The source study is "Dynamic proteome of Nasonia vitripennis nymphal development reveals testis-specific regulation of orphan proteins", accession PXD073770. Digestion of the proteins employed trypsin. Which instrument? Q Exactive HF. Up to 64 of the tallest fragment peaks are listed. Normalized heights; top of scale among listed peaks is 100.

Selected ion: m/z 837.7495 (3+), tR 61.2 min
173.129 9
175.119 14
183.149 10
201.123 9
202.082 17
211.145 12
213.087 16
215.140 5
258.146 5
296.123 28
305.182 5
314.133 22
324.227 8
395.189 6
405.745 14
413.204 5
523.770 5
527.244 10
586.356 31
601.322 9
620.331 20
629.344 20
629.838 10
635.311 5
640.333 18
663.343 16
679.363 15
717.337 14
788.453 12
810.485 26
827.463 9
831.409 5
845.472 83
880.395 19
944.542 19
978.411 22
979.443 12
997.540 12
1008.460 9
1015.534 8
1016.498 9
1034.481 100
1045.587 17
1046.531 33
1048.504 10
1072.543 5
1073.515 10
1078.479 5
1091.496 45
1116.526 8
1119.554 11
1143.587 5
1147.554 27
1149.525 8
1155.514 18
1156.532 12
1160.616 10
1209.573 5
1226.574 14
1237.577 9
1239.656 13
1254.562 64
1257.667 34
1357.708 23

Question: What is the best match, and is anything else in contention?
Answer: KSDQFQEDLYPDTVGTTPALSAK (prob. 0.99)

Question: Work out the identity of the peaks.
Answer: 845.472 = y9 | 1254.562 = b10 | 1091.496 = b9 | 1257.667 = y13 | 586.356 = y6 | 1147.554 = b21(2+) | 314.133 = b3-NH3 | 978.411 = b8 | 620.331 = y13-H2O(2+) | 629.344 = y13(2+) | 944.542 = y10 | 1045.587 = y11 | 213.087 = internal PD | 1226.574 = a10 | 1239.656 = y13-H2O | 788.453 = y8 | 1160.616 = y12 | 827.463 = y9-H2O | 201.123 = y2-NH3 | 305.182 = y3 | 258.146 = internal TVG | 1143.587 = y12-NH3 | 413.204 = internal PDTV

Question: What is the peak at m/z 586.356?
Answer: m/z 586.356: y6, the last 6 residues (PALSAK), charge 1+.